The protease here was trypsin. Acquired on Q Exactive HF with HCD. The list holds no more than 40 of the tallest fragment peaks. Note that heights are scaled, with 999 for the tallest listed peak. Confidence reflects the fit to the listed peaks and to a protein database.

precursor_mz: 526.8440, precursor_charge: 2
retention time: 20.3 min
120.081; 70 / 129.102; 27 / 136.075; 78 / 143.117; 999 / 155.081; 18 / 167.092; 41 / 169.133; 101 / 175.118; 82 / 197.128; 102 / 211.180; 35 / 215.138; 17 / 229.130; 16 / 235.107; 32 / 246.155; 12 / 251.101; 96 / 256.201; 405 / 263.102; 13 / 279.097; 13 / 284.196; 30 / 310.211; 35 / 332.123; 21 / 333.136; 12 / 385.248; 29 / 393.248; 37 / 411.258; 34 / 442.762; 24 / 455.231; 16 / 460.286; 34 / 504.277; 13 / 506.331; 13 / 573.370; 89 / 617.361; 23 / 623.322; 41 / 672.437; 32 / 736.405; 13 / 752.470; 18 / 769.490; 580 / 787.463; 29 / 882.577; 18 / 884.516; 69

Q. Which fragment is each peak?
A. {"175.118": "y1 +R", "246.155": "y2 +A", "460.286": "y4 +TI", "573.370": "y5 +I", "672.437": "y6 +V", "769.490": "y7 +P", "385.248": "y7++", "882.577": "y8 +L", "284.196": "b2 +(cam)-IL", "229.130": "y2-NH3", "752.470": "y7-NH3", "143.117": "a1", "256.201": "a2", "169.133": "internal PV-CO", "197.128": "internal PV", "215.138": "internal IT", "310.211": "internal LPV", "411.258": "internal PVIT"}

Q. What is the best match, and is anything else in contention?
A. {"(cam)-ILPVITIAR": "90%"}

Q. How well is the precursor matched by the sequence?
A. A theoretical m/z of 526.8450 puts the error at -1.8 ppm.